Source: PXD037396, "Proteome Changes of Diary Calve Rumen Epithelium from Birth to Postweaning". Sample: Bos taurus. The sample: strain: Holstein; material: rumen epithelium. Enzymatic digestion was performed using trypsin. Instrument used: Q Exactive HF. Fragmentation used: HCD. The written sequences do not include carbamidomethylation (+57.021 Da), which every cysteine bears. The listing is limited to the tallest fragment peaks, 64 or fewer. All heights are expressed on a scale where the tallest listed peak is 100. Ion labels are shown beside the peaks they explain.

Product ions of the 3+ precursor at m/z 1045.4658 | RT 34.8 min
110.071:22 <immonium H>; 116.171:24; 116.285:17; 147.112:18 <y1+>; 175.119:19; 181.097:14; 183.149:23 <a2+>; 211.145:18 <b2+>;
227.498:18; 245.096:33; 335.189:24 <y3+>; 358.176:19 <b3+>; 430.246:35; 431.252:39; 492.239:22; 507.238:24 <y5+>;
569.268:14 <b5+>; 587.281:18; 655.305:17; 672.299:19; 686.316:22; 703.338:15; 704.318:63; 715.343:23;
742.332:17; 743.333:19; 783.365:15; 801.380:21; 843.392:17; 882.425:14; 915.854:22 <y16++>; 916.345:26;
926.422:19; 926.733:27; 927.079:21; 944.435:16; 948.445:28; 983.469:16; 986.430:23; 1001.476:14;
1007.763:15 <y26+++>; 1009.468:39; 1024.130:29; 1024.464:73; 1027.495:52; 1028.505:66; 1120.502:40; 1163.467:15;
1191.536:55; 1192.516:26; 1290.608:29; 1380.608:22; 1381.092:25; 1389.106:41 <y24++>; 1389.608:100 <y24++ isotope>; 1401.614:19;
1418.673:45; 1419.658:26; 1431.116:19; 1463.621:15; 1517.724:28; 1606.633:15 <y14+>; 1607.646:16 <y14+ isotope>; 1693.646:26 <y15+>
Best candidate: LPM(ox)PNLKDELHHSGWNTCSSCFGDSTK
ID confidence: 0.90
Other possibilities: -
Formula: C132H200N38O45S3; Intensity explained: 23%; Bond coverage: 10 of 26; Source protein: Methanethiol oxidase (SELENBP1, Q2KJ32); Position in protein: 63-89; Precursor neutral mass: 3133.376 Da; Order taken from the database: P4-N5, L6-H11, G14-F22, G23-D24, S25-T26